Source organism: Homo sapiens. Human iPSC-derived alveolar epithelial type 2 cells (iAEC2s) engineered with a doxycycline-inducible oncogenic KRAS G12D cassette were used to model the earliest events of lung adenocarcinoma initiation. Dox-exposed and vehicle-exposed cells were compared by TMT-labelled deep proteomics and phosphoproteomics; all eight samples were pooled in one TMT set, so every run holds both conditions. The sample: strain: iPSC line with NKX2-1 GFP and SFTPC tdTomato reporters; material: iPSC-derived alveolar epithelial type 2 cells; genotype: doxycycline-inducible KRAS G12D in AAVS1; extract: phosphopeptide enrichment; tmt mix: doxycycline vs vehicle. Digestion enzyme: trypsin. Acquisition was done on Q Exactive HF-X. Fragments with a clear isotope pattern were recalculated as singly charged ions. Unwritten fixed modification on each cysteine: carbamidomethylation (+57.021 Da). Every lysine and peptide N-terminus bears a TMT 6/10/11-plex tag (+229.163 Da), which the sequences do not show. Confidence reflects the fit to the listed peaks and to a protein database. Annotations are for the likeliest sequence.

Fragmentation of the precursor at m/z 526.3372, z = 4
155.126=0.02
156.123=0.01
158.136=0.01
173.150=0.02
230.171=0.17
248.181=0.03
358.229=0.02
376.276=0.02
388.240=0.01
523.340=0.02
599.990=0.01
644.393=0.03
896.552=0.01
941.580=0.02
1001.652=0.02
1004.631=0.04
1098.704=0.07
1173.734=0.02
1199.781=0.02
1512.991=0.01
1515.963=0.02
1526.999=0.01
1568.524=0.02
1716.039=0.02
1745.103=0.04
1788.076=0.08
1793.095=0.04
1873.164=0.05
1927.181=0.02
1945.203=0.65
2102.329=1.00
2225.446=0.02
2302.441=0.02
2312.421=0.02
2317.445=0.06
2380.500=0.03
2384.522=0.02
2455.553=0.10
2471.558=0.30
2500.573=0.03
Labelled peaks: 376.28 is y1 +K, 644.39 is y5, 1001.65 is y6 +K, 1098.70 is y7 +P, 1527.00 is y9 +AK, 1745.10 is y11 +AF, 358.23 is b1 +Q, 1004.63 is b5, 1515.96 is b8 +PKG, 2102.33 is p, 230.17 is tag ion
Match: QAFAKPKGPGGK, probability 90%
Mods: only the fixed ones
Chemical formula: C86[13C]16H168N20[15N]4O22
Theoretical neutral mass: 2101.3183 Da
Matched intensity: 46%
Bond coverage: 7 of 11
Protein's organism: Homo sapiens
Neutral mass: 2101.320 Da